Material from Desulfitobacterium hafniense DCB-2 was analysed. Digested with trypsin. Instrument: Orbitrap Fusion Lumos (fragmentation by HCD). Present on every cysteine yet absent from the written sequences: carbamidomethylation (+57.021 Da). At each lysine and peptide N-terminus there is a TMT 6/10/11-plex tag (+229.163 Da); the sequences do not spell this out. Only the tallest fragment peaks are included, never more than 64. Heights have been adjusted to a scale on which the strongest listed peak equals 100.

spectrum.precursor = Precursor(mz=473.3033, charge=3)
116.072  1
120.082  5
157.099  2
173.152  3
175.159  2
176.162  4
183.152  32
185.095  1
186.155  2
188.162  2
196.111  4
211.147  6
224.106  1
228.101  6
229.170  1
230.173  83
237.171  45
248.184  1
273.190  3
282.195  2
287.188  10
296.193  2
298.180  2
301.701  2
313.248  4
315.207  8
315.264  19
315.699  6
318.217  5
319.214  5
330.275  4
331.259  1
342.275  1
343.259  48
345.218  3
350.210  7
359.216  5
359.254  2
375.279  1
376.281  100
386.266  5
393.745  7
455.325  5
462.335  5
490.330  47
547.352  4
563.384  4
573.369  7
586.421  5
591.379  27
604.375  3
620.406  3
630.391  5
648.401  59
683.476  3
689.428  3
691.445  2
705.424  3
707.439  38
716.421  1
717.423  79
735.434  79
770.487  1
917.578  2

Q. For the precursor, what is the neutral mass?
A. Evaluating 3 × (m/z − 1.00728) gives 1416.888 Da.

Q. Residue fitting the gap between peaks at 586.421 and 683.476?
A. The two peaks differ by 97.055; this matches proline (P), residue mass 97.053.

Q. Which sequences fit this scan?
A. IFTGSPLPK 99%

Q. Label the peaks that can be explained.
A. 120.08 Imm-F, 157.10 internal-SP-CO, 183.15 internal-PL-CO, 185.10 internal-SP, 211.15 internal-PL, 230.17 tag ion, 237.17 y2++, 298.18 internal-SPL, 315.26 a1, 343.26 b1, 359.25 y1-NH3, 376.28 y1, 455.33 y2-H2O, 462.34 a2, 490.33 b2, 563.38 a3, 573.37 b3-H2O, 586.42 y3, 591.38 b3, 620.41 a4, 630.39 b4-H2O, 648.40 b4, 683.48 y4, 707.44 a5, 717.42 b5-H2O, 735.43 b5

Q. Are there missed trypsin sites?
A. No missed cleavages.

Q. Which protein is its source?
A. Molybdopterin molybdenumtransferase (Dhaf_4098, B8FTL5), residues 95 to 103.

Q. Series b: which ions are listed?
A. b1, b2, b3, b4 and b5.